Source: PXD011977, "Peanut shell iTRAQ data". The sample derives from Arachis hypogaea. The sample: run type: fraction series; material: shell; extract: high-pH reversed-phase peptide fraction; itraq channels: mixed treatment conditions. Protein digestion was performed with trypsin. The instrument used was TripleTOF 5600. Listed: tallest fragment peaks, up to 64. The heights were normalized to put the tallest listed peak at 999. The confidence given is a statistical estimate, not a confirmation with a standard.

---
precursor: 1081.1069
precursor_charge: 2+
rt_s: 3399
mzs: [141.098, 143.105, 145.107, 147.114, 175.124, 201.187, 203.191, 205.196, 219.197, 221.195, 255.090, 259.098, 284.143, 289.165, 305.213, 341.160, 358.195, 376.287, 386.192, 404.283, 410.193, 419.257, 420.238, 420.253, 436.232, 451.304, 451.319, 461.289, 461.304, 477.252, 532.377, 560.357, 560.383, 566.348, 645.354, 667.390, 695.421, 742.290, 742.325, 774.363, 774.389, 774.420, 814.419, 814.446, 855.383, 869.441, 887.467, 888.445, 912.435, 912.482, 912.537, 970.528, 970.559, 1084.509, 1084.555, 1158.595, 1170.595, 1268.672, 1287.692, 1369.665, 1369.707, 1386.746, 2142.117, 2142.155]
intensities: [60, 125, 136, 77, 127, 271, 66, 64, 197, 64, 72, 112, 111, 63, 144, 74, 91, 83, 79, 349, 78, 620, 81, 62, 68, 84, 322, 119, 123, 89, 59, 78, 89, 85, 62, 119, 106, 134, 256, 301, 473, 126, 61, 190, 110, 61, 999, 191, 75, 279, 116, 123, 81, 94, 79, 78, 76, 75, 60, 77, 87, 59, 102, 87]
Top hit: [iTRAQ8plex]-VGVTMTAIGDTIYVFGGR
Probability correct: 90%
Runners-up: none close
PTMs: an iTRAQ 8-plex tag on the N-terminus
Mass error: +20.2 ppm
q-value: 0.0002
Taxon: Arachis hypogaea
Observed mass: 2160.199 Da
Fragment matches: y3 289.165, y4 436.232, y8 912.482, y10 1084.555, y12 1268.672, y13 1369.707, b1 404.283, b2 461.304, a1 376.287, a3 532.377, intact tag 305.213